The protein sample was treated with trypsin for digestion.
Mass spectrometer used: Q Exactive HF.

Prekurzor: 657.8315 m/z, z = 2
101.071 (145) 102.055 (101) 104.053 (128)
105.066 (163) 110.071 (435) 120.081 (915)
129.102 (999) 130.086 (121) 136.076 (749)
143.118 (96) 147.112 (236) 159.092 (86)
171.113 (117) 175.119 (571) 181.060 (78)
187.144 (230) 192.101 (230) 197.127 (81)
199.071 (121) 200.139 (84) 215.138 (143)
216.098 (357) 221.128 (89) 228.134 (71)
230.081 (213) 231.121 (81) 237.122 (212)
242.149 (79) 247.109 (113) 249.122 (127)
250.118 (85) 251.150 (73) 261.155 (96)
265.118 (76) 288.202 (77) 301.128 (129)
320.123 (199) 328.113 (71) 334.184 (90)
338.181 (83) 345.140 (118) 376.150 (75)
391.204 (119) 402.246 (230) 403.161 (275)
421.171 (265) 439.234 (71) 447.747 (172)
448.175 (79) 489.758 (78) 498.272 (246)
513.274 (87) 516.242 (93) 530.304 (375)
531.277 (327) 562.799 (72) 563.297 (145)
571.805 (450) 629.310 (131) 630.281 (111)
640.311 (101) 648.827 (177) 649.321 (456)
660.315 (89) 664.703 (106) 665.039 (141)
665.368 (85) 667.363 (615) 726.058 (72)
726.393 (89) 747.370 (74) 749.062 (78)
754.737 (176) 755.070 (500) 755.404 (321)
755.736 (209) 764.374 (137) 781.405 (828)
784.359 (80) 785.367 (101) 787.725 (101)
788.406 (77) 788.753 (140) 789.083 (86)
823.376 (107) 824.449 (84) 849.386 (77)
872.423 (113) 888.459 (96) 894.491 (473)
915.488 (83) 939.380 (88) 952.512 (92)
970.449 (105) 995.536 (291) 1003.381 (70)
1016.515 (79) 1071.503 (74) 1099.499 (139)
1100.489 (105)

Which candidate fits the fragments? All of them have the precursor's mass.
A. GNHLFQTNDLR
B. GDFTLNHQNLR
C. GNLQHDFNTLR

GDFTLNHQNLR, choice B. Matches (b and y ions) = 3 for A, 15 for B and 3 for C.

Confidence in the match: almost certain, 99%
Peak assignments:
y1	175.12
y2	288.20
y3	402.25
y4	530.30
y5	667.36
y5^2+	334.18
y6	781.41
y6^2+	391.20
y7	894.49
y7^2+	447.75
y8	995.54
y8^2+	498.27
y9^2+	571.81
b3	320.12
b4	421.17
y4-NH3	513.27
y6-NH3	764.37
y7-NH3^2+	439.23
y8-NH3^2+	489.76
y9-H2O^2+	562.80
y9-NH3^2+	563.30
b4-H2O	403.16
b5-H2O	516.24
b6-H2O	630.28
parent-H2O^2+	648.83
parent-NH3^2+	649.32
internal TL-CO	187.14
internal TL-H2O	197.13
internal LN-CO	200.14
internal TL	215.14
internal FT-CO	221.13
internal LN	228.13
internal FT	249.12
Q immonium	101.07
H immonium	110.07
F immonium	120.08
Likely interfering peptide: SQEFYEPASEK [z=2] - y1 147.11, b2 216.10, b3 345.14, y5 531.28, y6 660.32, y7 823.38, y8 970.45, y9 1099.50